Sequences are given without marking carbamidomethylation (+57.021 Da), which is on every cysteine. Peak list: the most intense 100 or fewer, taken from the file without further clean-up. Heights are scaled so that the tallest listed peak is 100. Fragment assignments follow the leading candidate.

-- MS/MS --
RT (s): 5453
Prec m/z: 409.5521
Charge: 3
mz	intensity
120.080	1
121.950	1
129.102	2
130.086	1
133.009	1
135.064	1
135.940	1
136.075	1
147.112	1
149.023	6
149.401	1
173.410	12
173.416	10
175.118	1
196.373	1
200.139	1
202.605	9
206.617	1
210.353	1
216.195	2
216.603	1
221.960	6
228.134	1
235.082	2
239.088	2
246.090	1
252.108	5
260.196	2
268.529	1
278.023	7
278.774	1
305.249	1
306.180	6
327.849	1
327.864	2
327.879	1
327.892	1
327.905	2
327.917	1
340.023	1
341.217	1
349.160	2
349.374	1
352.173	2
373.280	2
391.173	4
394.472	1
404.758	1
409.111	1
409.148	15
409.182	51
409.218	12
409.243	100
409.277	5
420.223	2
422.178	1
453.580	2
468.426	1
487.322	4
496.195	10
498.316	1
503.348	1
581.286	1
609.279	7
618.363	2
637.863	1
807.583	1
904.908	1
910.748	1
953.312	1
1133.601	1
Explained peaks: y1 at 147.112 | y2 at 260.196 | y3 at 373.280 | y4 at 487.322 | y5 at 618.363 | b2 at 252.108 | b3 at 349.160 | b4 at 496.195 | b5 at 609.279 | y1-H2O at 129.102 | y1-NH3 at 130.086 | b2-NH3 at 235.082 | a5 at 581.286 | NLL internal at 341.217
Proposed peptide: NHPM(ox)LMNLLK, firm, 99%
Modifications: oxidation on M4
Molecular formula: C53H91N15O14S2
Error: +2.7 ppm
Intensity explained: 12%
Cleavages seen: 8 of 9
Taxon: Homo sapiens
Neutral mass: 1225.634 Da
Order not fixed by the main ion series: N1-H2

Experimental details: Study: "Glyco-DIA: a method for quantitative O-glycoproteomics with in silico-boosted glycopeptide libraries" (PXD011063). Sample organism: Homo sapiens. Experimental condition: material: cells; extract: tryptic digest, VVA lectin enrichment (Tn glycopeptides). Digestion: trypsin. Acquisition details: instrument Orbitrap Fusion, fragmentation HCD.